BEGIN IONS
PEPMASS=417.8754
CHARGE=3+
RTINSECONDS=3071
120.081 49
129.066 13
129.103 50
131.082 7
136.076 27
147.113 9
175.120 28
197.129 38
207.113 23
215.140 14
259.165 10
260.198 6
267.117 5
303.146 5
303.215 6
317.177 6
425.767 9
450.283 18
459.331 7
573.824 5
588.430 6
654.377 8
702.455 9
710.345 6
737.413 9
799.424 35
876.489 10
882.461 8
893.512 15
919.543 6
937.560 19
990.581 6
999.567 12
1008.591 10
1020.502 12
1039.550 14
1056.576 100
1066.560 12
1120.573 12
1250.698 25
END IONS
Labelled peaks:
imm F: 120.081
imm Y: 136.076
y1: 175.120
a2: 267.117
y2: 303.215
y3: 450.283
y5: 654.377
y6-CH4SO: 737.413
y7-CH4SO: 893.512
y8-CH4SO: 1056.576
y8: 1120.573
Assignment: MYRM(ox)GFFKR
Conf.: 65%
Runners-up: M(ox)YRMGFFKR (30%)
Species: Homo sapiens
Observed mass: 1250.604 Da

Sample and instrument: Material from Homo sapiens was analysed. The sample: material: lung tumor tissue; clinical group: non-small cell lung carcinoma; extract: MHC class I immunoprecipitation (W6/32), eluted peptides. No digest: the peptides were measured without adding a protease. What were the spectra measured on? orbitrap.